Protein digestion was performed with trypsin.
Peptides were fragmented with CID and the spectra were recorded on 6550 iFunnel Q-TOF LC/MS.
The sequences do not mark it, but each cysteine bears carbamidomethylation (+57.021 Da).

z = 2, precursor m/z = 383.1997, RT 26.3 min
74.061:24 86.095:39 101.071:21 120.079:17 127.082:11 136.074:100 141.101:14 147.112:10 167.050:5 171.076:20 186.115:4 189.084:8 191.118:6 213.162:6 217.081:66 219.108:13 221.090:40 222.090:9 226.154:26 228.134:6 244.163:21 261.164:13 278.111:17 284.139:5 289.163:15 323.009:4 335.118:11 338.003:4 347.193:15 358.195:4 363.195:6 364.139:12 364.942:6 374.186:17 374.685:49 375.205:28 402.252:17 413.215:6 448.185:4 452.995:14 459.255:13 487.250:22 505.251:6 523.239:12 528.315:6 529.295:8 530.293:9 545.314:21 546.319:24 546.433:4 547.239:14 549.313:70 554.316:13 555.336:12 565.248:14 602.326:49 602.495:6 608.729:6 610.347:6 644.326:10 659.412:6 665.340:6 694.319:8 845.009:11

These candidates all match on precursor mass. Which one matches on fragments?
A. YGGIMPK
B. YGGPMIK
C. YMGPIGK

YGGIMPK (A). Matches among the b and y ions: 7 for A, 5 for B and 2 for C.

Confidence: 90%
Labelled peaks:
86.095 Imm-L/I
136.074 Imm-Y
147.112 y1
221.090 b2
226.154 y2-H2O
228.134 int. GGI
244.163 y2
278.111 b3
374.685 p-NH3 2+
375.205 y3
545.314 y5
602.326 y6